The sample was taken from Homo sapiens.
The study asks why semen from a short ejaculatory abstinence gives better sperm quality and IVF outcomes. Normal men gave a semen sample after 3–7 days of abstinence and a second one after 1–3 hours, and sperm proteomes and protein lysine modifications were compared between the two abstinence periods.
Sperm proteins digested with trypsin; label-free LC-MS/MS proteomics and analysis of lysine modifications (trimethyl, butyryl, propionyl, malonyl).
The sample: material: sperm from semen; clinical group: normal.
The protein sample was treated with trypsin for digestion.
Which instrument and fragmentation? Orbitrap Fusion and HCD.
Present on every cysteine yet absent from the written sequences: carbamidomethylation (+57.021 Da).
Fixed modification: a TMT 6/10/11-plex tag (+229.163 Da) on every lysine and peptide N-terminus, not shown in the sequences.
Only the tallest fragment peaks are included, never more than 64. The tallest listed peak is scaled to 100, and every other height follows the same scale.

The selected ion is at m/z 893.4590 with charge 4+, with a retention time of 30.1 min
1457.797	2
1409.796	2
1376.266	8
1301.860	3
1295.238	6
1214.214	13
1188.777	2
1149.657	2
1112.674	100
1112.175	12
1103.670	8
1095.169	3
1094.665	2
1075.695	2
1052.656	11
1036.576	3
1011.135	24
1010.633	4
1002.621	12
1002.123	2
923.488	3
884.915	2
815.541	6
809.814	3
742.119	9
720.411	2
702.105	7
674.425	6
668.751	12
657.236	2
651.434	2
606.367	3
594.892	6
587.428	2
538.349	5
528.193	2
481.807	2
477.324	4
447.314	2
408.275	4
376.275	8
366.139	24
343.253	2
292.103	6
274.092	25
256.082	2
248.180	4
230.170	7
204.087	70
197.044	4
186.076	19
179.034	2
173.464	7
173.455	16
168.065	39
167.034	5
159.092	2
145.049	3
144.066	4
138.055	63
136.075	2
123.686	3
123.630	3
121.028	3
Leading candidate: KLDFIILN(HexNAc3Hex4NeuAc1)ETK isolated at M+1
Confidence: 0.90
Chemical formula: C145[13C]12H260N21[15N]3O67 | Source protein: Dipeptidyl peptidase 4 (DPP4, P27487) | Position in protein: 513-523 | Species: Homo sapiens | Residues the ladder does not order: L2-D3
Annotated peaks: 376.28 is y1 +K, 477.32 is y2 +T, 606.37 is y3 +E, 720.41 is y4 +N, 587.43 is b1 +K, 815.54 is b3 +LD, 408.28 is b3^2, 481.81 is b4^2 +F, 1075.70 is b5 +I, 538.35 is b5^2, 1188.78 is b6 +I, 594.89 is b6^2, 1301.86 is b7 +L, 651.43 is b7^2, 138.06 is HexNAc fragment oxonium, 144.07 is HexNAc fragment oxonium, 168.07 is HexNAc-2H2O oxonium, 186.08 is HexNAc-H2O oxonium, 204.09 is HexNAc oxonium, 274.09 is NeuAc-H2O oxonium, 292.10 is NeuAc oxonium, 366.14 is HexHexNAc oxonium, 528.19 is Hex2HexNAc oxonium, 657.24 is HexHexNAcNeuAc oxonium, 674.43 is Y0^3, 742.12 is Y1^3, 809.81 is Y2^3, 1011.14 is Y0^2, 1112.67 is Y1^2, 1214.21 is Y2^2, 1295.24 is Y3^2, 1376.27 is Y4^2, 230.17 is tag ion